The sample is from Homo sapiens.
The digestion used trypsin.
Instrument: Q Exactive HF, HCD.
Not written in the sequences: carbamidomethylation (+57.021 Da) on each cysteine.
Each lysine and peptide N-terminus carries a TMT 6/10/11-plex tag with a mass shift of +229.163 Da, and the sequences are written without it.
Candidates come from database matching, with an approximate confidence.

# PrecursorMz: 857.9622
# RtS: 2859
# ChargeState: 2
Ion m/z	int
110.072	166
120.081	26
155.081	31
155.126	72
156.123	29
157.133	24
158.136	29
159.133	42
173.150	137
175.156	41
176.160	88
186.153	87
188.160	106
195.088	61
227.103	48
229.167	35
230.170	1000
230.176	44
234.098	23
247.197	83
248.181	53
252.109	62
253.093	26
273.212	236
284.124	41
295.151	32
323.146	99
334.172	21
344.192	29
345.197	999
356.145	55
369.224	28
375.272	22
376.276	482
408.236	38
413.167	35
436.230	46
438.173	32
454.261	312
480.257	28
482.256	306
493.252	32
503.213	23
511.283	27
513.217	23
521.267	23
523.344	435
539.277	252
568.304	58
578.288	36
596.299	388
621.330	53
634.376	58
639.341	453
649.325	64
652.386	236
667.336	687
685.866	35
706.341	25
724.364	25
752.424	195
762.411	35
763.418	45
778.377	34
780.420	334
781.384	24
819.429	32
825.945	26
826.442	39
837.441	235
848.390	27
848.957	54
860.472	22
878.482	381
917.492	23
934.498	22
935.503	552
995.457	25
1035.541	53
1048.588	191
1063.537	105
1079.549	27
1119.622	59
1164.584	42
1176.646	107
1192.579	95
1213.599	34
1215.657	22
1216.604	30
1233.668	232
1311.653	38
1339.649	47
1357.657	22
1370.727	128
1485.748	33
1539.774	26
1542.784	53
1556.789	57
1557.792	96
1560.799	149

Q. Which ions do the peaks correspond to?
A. 376.276 (y1), 523.344 (y2), 652.386 (y3), 878.482 (y5), 935.503 (y6), 1048.588 (y7), 1119.622 (y8), 1176.646 (y9), 1233.668 (y10), 1370.727 (y11), 685.866 (y11(2+)), 345.197 (b1), 482.256 (b2), 539.277 (b3), 596.299 (b4), 667.336 (b5), 780.420 (b6), 837.441 (b7), 934.498 (b8), 1063.537 (b9), 1192.579 (b10), 1339.649 (b11), 634.376 (y3-18), 763.418 (y4-18), 860.472 (y5-18), 917.492 (y6-18), 1215.657 (y10-18), 521.267 (b3-18), 578.288 (b4-18), 649.325 (b5-18), 762.411 (b6-18), 819.429 (b7-18), 454.261 (a2), 511.283 (a3), 568.304 (a4), 639.341 (a5), 752.424 (a6), 1035.541 (a9), 1164.584 (a10), 1311.653 (a11), 848.957 (p-18(2+)), 155.081 (int(GP)), 195.088 (int(HG)), 227.103 (int(PE)), 252.109 (int(HGG)), 284.124 (int(GPE)), 323.146 (int(HGGA)), 356.145 (int(PEE)), 413.167 (int(GPEE)), 503.213 (int(PEEF)), 110.072 (Imm-H), 120.081 (Imm-F), 230.170 (whole tag)

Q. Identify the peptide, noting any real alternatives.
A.
- DHGGALGPEEFK - near certain